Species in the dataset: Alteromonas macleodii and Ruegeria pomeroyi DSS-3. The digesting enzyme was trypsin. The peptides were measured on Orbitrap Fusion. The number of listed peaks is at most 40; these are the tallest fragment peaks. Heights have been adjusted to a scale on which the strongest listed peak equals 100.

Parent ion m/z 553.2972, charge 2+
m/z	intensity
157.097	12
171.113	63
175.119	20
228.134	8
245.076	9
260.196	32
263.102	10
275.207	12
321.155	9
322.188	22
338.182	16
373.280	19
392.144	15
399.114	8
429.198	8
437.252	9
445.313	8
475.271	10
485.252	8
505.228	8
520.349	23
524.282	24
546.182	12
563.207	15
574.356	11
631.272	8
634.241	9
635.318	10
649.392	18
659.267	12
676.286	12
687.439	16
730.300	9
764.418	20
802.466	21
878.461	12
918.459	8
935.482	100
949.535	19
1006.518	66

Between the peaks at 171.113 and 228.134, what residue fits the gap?
The two peaks differ by 57.021; this matches glycine (G), residue mass 57.021.

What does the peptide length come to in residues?
Number of residues: 10.

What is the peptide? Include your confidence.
{"VAGNDEFIIK": "near certain"}

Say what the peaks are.
  171.113 b2
  228.134 b3
  245.076 internal DE
  260.196 y2
  373.280 y3
  392.144 internal DEF
  505.228 internal DEFI
  520.349 y4
  649.392 y5
  764.418 y6
  878.461 y7
  918.459 y8-17
  935.482 y8
  1006.518 y9